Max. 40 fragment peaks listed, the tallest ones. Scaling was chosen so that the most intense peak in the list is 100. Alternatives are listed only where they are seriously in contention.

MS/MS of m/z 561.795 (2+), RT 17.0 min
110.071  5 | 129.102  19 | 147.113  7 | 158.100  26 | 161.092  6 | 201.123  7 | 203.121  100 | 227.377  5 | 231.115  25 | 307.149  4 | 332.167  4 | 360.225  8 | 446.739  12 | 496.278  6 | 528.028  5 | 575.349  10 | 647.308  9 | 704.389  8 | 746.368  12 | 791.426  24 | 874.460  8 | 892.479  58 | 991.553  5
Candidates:
1. MVTSESKNVK, probability 99%
Monoisotopic mass: 1121.5751 Da; Explained intensity: 81%; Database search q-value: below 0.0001; Source protein: Transferrin receptor protein 1 (TFRC, P02786); Position in protein: 365-374
Annotated peaks:
ion	m/z
y1-H2O	129.102
y1	147.113
int. VT	201.123
a2	203.121
b2	231.115
b3	332.167
y3	360.225
y8++	446.739
y9++	496.278
y5	575.349
y6	704.389
y7	791.426
y8-H2O	874.460
y8	892.479
y9	991.553

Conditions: The biological source of the sample is Homo sapiens. Sample conditions: strain: ARPE-19; material: late endosomes; genotype: wild type. Enzymatic digestion was performed using trypsin. Data were collected on Q Exactive HF.